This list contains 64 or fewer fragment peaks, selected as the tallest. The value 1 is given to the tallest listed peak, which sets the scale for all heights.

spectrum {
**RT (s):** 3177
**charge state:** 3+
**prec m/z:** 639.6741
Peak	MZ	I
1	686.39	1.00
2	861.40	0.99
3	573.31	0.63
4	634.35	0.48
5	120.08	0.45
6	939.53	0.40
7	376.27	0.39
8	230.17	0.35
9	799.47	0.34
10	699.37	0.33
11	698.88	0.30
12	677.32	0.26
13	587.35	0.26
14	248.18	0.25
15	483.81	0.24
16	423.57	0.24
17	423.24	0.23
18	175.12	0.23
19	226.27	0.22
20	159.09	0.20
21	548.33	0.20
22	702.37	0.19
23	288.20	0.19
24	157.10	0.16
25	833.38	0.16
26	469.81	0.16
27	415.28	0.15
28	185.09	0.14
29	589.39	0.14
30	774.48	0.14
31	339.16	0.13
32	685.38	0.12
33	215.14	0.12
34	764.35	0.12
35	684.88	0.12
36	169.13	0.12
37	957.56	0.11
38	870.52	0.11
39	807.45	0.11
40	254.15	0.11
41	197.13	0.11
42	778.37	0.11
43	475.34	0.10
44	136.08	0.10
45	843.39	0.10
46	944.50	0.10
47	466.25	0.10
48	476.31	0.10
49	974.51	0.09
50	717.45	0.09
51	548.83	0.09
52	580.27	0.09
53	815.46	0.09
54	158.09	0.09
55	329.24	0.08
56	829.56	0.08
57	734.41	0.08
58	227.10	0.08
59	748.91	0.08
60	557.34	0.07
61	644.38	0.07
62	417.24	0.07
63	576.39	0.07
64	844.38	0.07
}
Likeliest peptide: [+229.1629]-DLDLLASVPSPSSSGSR, secure, 99%
Calculated mass: 1916.0054 Da
Precursor error: -2.6 ppm
Backbone bonds with an ion: 9 of 16
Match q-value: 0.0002
Protein's organism: Homo sapiens
Precursor neutral mass: 1916.000 Da
Interpreted peaks: 158.09 [y1-NH3] | 175.12 [y1] | 230.17 [cleaved tag] | 339.16 [y7++] | 573.31 [b3] | 580.27 [y6] | 677.32 [y7] | 686.39 [b4] | 764.35 [y8] | 799.47 [b5] | 843.39 [y9-H2O] | 844.38 [y9-NH3] | 861.40 [y9] | 870.52 [b6] | 939.53 [b7-H2O]

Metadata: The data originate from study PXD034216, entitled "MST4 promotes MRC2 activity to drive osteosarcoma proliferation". The specimen is from Homo sapiens. Digestion of the proteins employed trypsin. For these measurements the instrument was Orbitrap Fusion and fragmentation was done by HCD.